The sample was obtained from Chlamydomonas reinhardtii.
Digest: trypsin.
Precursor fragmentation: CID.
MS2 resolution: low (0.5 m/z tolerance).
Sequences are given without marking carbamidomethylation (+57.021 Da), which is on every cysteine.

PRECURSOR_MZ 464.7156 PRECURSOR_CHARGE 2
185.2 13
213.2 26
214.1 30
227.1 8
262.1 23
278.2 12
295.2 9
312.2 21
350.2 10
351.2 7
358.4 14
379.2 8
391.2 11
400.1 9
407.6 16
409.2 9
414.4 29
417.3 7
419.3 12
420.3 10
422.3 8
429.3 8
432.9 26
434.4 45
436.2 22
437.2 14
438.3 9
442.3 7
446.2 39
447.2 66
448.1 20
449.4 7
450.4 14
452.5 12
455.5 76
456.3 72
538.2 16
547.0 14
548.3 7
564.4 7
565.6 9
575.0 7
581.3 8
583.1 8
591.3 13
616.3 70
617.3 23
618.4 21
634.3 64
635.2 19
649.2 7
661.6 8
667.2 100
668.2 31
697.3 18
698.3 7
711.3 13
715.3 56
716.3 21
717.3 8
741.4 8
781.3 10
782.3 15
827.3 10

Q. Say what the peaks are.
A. {"y2": 262.1, "y5": 634.3, "y6": 781.3, "y6++": 391.2, "b2": 295.2, "b5": 667.2, "b6": 782.3, "b5-H2O": 649.2, "p-H2O++": 455.5, "y5 isotope": 635.2, "b5 isotope": 668.2}

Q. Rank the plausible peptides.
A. FM[+15.9949]SWVDK (confidence 99%)